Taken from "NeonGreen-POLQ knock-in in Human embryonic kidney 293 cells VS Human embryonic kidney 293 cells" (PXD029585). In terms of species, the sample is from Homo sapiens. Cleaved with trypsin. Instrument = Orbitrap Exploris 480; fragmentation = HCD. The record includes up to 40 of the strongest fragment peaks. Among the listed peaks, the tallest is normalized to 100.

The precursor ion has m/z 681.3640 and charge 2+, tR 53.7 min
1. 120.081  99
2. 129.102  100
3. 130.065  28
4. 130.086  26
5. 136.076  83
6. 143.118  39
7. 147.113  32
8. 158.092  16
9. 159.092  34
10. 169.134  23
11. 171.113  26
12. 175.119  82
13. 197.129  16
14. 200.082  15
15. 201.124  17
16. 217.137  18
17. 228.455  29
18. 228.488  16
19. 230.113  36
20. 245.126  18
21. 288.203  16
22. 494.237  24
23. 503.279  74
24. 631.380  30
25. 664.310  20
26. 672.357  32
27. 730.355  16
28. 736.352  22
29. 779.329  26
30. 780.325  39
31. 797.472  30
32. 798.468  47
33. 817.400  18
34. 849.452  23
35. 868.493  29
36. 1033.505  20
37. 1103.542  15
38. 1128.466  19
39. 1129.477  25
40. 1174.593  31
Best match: AVADRLLEMTSR
How sure: near certain
Molecular formula: C56H100N18O19S; Matched intensity: 33%; Backbone bonds with an ion: 6 of 11; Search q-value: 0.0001; Protein match: Ribosomal RNA processing protein 1 homolog B (RRP1B, Q14684); Location: 302-313; Observed mass: 1360.713 Da; Order taken from the database: A1-V2, A3-D4, L7-E8, M9-S11
Matched peaks: 143.118 = a2 | 158.092 = y1-17 | 171.113 = b2 | 175.119 = y1 | 245.126 = y2-17 | 494.237 = y4 | 503.279 = y8^2 | 672.357 = parent-18^2 | 736.352 = y6 | 849.452 = y7 | 868.493 = b8 | 1103.542 = y9-17 | 1174.593 = y10-17